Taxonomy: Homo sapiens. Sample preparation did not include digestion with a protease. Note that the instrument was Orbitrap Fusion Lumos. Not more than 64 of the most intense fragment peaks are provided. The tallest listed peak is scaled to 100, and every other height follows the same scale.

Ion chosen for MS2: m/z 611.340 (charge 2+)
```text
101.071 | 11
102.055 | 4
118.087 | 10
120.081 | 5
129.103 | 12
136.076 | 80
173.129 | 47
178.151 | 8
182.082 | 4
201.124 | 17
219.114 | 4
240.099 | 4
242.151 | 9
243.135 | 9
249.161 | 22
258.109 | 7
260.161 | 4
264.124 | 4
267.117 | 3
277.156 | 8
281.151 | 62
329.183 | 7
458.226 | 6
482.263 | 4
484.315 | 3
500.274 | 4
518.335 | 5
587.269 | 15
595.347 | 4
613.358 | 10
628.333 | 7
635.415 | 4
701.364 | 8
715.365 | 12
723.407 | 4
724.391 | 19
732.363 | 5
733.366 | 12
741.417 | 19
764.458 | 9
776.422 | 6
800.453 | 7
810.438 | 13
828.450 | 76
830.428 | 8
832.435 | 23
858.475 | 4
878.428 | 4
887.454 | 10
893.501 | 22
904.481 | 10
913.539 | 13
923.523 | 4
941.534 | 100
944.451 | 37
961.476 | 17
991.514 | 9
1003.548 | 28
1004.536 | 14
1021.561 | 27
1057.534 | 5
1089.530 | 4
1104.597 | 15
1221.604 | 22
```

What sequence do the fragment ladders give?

With a charge of 2+, the precursor at m/z 611.340 amounts to 1220.665 Da as a neutral molecule.

y series read C-terminus first; origin at water plus a proton (19.018):
y1 118.087: +99.069 = V
y2 281.151: +163.064 = Y
y ion 635.415: +354.264 = an open gap
y ion 764.458: +129.043 = E
y ion 893.501: +129.043 = E
y ion 1021.561: +128.060 = Q
Beyond the last y ion, up to the whole peptide (MH+): 200.11 = a gap, perhaps L/I + S, or T + V

b ions, from the N-terminus, starting at a proton (1.007):
b2 201.124: +200.117 = a gap, perhaps L/I + S, or T + V
b3 329.183: +128.059 = Q
b4 458.226: +129.043 = E
b5 587.269: +129.043 = E
b6 715.365: +128.096 = K
b7 828.450: +113.085 = L/I
b8 941.534: +113.084 = L/I
b9 1104.597: +163.063 = Y
Step from the final b ion to the whole peptide (MH+ - H2O): 99.07 = V

These singly charged ions give only part of the sequence: {200.117}QEEKLLYV. Read L as L or I.

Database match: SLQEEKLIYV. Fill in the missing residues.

200.117: SL, 200.116 by calculation
The peptide's calculated mass is 1220.665 Da.

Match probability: 0.99
Peaks accounted for: immonium Q 101.071 | immonium E 102.055 | y1 118.087 | immonium Y 136.076 | a2 173.129 | b2 201.124 | internal QE-H2O 240.099 | internal LQ 242.151 | internal IY-CO 249.161 | internal QE 258.109 | internal IY 277.156 | y2 281.151 | b3 329.183 | b4 458.226 | internal EKLI 484.315 | internal EEKL 500.274 | internal KLIY 518.335 | b5 587.269 | y5 635.415 | b6 715.365 | y6 764.458 | a7 800.453 | b7-H2O 810.438 | b7 828.450 | y7 893.501 | a8 913.539 | b8-H2O 923.523 | b8 941.534 | y8-H2O 1003.548 | y8-NH3 1004.536 | y8 1021.561 | b9 1104.597